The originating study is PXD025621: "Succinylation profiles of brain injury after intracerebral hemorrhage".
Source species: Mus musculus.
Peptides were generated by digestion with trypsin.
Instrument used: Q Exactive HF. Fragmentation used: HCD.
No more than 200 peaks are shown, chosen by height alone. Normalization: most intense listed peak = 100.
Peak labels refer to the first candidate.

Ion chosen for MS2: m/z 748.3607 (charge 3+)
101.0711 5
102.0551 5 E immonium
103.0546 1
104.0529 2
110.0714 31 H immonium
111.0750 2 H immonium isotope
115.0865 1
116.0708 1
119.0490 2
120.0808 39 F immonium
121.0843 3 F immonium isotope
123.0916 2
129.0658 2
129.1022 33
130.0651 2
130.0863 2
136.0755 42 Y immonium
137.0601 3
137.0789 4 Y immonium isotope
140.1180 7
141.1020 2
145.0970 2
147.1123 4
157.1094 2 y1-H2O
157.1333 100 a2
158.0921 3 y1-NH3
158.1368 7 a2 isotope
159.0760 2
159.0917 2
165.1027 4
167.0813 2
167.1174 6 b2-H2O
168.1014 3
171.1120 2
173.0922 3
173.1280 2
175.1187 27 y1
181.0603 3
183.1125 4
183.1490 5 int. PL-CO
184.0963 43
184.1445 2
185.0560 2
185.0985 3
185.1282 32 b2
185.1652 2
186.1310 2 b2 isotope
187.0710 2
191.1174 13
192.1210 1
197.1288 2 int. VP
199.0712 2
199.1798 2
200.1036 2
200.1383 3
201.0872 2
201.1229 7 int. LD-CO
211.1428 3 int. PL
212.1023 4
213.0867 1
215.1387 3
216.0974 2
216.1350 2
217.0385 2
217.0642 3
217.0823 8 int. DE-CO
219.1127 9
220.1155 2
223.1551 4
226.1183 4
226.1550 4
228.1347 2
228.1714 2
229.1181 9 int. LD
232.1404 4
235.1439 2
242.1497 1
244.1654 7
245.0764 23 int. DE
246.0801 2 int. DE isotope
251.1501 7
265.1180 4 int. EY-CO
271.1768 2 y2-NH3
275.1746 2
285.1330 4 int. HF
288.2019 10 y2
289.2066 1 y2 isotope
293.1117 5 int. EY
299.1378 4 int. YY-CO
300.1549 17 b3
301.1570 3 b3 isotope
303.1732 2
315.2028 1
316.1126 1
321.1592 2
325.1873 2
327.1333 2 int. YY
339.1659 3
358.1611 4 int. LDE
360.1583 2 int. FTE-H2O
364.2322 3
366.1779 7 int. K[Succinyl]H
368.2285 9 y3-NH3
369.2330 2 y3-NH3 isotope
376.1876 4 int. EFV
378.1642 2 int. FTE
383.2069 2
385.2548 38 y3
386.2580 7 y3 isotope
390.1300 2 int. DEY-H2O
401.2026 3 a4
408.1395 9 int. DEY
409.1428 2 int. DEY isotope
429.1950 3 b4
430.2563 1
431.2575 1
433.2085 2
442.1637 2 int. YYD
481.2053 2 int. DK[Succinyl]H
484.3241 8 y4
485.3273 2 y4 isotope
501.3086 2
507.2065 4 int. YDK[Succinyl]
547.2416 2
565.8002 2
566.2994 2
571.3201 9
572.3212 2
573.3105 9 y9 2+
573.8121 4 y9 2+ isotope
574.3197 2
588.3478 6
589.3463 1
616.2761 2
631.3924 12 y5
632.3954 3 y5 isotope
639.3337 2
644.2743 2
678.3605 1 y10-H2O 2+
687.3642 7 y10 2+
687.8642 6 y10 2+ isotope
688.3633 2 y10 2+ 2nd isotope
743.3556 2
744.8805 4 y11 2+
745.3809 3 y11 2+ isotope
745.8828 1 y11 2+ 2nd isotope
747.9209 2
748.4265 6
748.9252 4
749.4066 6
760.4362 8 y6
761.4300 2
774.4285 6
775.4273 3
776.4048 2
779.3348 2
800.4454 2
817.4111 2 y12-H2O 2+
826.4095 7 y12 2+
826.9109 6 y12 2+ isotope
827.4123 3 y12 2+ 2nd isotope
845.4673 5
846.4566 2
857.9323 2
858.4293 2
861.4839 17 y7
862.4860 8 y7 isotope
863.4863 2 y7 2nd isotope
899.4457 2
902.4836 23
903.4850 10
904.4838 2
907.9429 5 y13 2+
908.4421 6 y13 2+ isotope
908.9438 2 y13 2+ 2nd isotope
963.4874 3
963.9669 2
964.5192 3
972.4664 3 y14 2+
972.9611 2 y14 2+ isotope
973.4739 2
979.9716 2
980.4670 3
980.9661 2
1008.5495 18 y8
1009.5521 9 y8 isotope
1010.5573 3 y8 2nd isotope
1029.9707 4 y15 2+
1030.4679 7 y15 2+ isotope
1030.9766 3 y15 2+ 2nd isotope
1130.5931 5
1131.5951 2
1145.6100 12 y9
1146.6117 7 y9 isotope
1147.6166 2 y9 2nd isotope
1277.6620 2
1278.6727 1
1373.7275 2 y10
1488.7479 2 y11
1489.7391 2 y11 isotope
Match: ALDEYYDK[Succinyl]HFTEFVPLR (0.99)
Modified residues: succinylation on K8
Monoisotopic mass: 2242.0582 Da
Backbone bonds with an ion: 15 of 16
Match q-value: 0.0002
Source protein: V-type proton ATPase catalytic subunit A (Atp6v1a, P50516)
Location: 460-476
Protein's organism: Mus musculus
Measured neutral mass: 2242.060 Da
Order taken from the database: A1-L2